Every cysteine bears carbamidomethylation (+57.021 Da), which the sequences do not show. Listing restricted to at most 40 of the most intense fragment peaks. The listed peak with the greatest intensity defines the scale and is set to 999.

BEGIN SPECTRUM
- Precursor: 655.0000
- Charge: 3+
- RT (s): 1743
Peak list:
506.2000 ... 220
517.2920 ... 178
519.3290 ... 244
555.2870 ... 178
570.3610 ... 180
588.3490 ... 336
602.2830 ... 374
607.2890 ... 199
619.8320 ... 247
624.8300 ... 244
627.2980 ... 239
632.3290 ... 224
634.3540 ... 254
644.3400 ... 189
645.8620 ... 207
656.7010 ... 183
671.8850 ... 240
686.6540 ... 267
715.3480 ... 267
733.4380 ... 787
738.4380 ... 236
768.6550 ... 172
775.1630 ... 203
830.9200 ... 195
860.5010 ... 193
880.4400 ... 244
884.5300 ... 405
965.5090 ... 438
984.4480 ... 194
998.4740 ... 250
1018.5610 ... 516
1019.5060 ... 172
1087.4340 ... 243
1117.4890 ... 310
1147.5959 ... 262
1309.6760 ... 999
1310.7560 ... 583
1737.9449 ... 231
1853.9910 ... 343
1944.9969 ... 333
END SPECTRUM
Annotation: {"519.33": "y4", "634.35": "y5", "733.44": "y6", "1018.56": "y9", "1147.60": "y10", "624.83": "y11²⁺", "715.35": "b6", "1117.49": "b10", "830.92": "y15-H2O²⁺", "984.45": "b9-H2O"}
ID: FHSETLTEGDLVDLMKK
P(correct): 90%
Mods: none
Monoisotopic mass: 1961.9768 Da
Precursor mass error: +0.7 ppm
Explained intensity: 28%
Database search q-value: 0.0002
Source protein: Carbonyl reductase [NADPH] 3 (CBR3, O75828)
Species: Homo sapiens
Precursor neutral mass: 1961.978 Da
Order taken from the database: F1-L6, G9-D10, L14-K17

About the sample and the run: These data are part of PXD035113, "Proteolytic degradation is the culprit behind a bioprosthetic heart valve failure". Organism: Homo sapiens. Proteins were subjected to digestion with trypsin. Acquisition instrument: maXis.